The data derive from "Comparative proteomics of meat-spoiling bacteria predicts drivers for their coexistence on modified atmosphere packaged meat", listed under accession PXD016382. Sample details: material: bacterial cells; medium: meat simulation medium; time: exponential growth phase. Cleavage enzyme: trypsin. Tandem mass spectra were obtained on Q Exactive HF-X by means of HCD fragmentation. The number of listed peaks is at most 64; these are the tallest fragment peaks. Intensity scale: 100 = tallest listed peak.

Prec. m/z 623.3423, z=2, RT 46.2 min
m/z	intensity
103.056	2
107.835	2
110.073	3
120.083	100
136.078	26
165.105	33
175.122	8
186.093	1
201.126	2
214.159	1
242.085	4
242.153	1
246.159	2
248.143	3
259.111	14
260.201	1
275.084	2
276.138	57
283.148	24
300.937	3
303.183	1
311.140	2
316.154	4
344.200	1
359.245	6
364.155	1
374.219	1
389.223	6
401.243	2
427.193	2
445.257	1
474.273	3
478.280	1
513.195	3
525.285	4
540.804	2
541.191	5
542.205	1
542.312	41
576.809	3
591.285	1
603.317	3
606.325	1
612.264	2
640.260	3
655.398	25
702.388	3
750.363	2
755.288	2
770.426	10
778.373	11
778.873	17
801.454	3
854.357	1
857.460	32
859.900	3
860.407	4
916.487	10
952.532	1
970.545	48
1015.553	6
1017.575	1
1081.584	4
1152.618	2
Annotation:
  175.12 y1
  303.18 y2
  374.22 y3
  445.26 y4
  542.31 y5
  655.40 y6
  770.43 y7
  857.46 y8
  970.55 y9
  276.14 b2
  389.22 b3
  591.29 b5
  525.29 y5-NH3
  952.53 y9-H2O
  1081.58 y10-NH3
  540.80 y10-H2O++
  259.11 b2-NH3
  248.14 a2
  201.13 int LS
  214.16 int QL-CO
  242.15 int QL
  316.15 int LSD
  120.08 imm(F)
What it could be:
  FQLSDIPAAQR, 0.99
Mods: none; Theoretical neutral mass: 1244.6513 Da; Precursor mass error: +15.0 ppm; Share of listed intensity explained: 64%; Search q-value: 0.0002; Precursor neutral mass: 1244.670 Da; Order taken from the database: F1-Q2
Another precursor seems to contribute: FYGGC[Carbamidomethyl]EHVDVVEDIAR/3 at m/z 622.63, with y2 246.16, y3 359.25, y4 474.27, y5 603.32, y6 702.39, y7 801.45, y8 916.49, y9 1015.55, y10 1152.62